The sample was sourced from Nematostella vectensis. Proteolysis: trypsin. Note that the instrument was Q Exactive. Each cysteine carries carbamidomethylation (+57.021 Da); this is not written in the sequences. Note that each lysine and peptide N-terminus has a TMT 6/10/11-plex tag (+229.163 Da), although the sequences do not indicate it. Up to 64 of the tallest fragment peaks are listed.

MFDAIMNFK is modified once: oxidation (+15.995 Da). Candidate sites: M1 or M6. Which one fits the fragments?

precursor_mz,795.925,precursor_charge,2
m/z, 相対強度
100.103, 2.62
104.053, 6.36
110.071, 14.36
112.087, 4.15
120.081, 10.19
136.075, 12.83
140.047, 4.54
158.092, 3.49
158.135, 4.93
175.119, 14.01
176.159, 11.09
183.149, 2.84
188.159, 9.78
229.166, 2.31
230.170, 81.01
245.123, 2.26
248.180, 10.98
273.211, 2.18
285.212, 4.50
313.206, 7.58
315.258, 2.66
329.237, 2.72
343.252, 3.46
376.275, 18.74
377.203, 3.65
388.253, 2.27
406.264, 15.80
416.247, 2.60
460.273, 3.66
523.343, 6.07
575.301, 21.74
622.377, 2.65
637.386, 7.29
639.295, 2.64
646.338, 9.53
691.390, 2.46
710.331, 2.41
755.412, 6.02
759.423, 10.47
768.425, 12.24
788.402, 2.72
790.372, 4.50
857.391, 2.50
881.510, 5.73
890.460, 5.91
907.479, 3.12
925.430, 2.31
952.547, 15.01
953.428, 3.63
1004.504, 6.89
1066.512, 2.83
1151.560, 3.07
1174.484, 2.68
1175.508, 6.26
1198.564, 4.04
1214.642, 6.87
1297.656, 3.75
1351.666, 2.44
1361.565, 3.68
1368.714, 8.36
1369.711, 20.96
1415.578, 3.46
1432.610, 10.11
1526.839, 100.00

Site = M1; peptide = M(+15.99)FDAIMNFK. M1 fits y4 at 768.425, y6 at 952.547 and y8 at 1214.642; the alternative, M6, fails to.

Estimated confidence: 99%
What each peak is:
m/z 104.053: M immonium
m/z 120.081: F immonium
m/z 230.170: tag ion
m/z 376.275: y1
m/z 377.203: b1
m/z 460.273: b2-CH4SO
m/z 523.343: y2
m/z 575.301: b3-CH4SO
m/z 637.386: y3
m/z 639.295: b3
m/z 646.338: b4-CH4SO
m/z 710.331: b4
m/z 759.423: b5-CH4SO
m/z 768.425: y4
m/z 881.510: y5
m/z 890.460: b6-CH4SO
m/z 952.547: y6
m/z 1004.504: b7-CH4SO
m/z 1214.642: y8